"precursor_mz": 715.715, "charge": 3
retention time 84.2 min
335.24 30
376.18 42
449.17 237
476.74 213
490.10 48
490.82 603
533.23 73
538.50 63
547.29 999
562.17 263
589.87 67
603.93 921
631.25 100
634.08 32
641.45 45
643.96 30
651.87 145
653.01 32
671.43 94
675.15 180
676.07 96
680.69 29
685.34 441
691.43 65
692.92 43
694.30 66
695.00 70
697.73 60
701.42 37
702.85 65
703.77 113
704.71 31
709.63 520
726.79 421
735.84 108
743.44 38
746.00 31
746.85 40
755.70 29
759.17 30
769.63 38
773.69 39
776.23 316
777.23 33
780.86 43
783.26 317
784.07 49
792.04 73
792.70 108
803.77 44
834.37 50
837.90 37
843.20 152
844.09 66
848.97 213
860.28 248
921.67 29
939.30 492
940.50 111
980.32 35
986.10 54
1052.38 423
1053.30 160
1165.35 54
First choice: [TMT6plex]-AQTTPDHLLYTLLNC[Carbamidomethyl]R
Est. probability: 0.99
PTMs: a TMT 6/10/11-plex tag on the N-terminus and carbamidomethylation on C15
Molecular formula: C91[13C]4H154N25[15N]O28S
Intensity explained: 72%
Backbone bonds with an ion: 10 of 15
Ions assigned: y3 at 449.17; y4 at 562.17; y5 at 675.15; y6 at 776.23; y7 at 939.30; y8 at 1052.38; y10^2 at 651.87; b4 at 631.25; b6 at 843.20; b7 at 980.32; b7^2 at 490.82; b8^2 at 547.29; b9^2 at 603.93; b10^2 at 685.34; b11^2 at 735.84; b12^2 at 792.70; b13^2 at 848.97; b15^2 at 986.10; b11-H2O^2 at 726.79; b12-H2O^2 at 783.26; y5+i at 676.07; y6+i at 777.23; b6+i at 844.09; y7+i at 940.50; y8+i at 1053.30

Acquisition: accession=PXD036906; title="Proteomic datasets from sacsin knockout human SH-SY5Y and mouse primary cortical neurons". This one is from Mus musculus. Protease: trypsin. Spectra were acquired by CID fragmentation. Low-resolution MS/MS; allow 0.5 m/z on fragment masses.